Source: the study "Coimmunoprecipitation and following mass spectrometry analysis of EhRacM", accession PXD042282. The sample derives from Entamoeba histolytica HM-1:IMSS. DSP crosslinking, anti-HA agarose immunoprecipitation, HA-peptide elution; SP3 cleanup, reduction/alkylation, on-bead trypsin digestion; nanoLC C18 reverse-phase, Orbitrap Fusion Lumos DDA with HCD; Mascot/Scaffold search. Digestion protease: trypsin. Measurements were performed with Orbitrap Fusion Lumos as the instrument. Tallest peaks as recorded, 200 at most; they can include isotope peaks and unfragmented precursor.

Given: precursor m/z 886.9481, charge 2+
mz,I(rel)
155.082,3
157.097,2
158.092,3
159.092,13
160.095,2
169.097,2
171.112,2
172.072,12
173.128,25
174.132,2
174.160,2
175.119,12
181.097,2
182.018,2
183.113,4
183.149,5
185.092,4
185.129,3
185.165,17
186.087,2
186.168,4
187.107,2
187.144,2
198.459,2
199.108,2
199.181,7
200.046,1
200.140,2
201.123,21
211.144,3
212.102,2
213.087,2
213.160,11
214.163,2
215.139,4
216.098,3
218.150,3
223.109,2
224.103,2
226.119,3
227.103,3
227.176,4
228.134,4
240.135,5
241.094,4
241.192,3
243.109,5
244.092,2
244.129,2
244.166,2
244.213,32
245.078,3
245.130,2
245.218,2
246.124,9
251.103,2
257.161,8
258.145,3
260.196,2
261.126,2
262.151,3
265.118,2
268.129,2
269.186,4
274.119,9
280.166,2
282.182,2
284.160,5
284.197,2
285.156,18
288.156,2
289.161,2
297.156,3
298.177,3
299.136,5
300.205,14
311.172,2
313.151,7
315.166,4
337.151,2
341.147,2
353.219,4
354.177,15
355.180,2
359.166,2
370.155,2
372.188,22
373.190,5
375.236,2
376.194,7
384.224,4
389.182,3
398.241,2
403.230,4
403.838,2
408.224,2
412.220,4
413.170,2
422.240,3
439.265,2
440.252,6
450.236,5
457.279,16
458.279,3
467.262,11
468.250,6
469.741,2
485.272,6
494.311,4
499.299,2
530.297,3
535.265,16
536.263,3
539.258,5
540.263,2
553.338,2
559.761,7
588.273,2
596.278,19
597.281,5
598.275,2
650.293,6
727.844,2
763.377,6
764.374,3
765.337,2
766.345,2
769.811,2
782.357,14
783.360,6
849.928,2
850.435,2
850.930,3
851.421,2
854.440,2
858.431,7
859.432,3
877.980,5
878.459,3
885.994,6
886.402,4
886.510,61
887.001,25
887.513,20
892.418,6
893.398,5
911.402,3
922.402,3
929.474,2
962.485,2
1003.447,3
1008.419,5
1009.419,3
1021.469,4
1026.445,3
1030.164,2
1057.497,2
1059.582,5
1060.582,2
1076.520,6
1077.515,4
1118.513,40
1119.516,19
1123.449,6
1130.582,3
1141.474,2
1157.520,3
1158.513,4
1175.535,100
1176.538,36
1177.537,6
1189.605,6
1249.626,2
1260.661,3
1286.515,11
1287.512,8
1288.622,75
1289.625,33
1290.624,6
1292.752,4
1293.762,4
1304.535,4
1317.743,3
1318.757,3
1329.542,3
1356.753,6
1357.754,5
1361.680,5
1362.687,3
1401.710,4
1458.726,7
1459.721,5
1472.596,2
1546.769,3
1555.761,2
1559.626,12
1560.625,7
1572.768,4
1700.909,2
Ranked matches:
1. SINGILGPEEIDC[+57.0215]ISR, probability 99%
PTMs: carbamidomethylation on C13; Chemical formula: C74H125N21O27S; Bonds covered: 14 of 15; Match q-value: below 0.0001; Source protein: Uncharacterized protein (EHI_148090, C4LSX9); Position in protein: 134-149; Order not shown by the fragments: S1-I2
Fragment matches: {"175.119": "y_1", "262.151": "y_2", "375.236": "y_3", "535.265": "y_4", "650.293": "y_5", "763.377": "y_6", "892.418": "y_7", "1021.469": "y_8", "1118.513": "y_9", "559.761": "y_9^2", "1175.535": "y_10", "588.273": "y_10^2", "1288.622": "y_11", "1401.710": "y_12", "1458.726": "y_13", "1572.768": "y_14", "201.123": "b_2", "315.166": "b_3", "372.188": "b_4", "485.272": "b_5", "158.092": "y_1-NH3", "1003.447": "y_8-H2O", "1157.520": "y_10-H2O", "1158.513": "y_10-NH3", "183.113": "b_2-H2O", "297.156": "b_3-H2O", "354.177": "b_4-H2O", "467.262": "b_5-H2O", "468.250": "b_5-NH3", "173.128": "a_2", "457.279": "a_5", "155.082": "internal GP", "171.112": "internal GI", "172.072": "internal NG", "199.108": "internal PE-CO", "199.181": "internal IL-CO", "200.140": "internal IN-CO", "227.103": "internal PE", "227.176": "internal IL", "228.134": "internal IN", "284.197": "internal GIL", "285.156": "internal ING", "398.241": "internal INGI", "174.132": "a_2 isotope", "355.180": "b_4-H2O isotope", "373.190": "b_4 isotope", "458.279": "a_5 isotope", "536.263": "y_4 isotope", "764.374": "y_6 isotope", "1119.516": "y_9 isotope", "1176.538": "y_10 isotope", "1177.537": "y_10 2nd isotope", "1289.625": "y_11 isotope", "1290.624": "y_11 2nd isotope", "1459.721": "y_13 isotope"}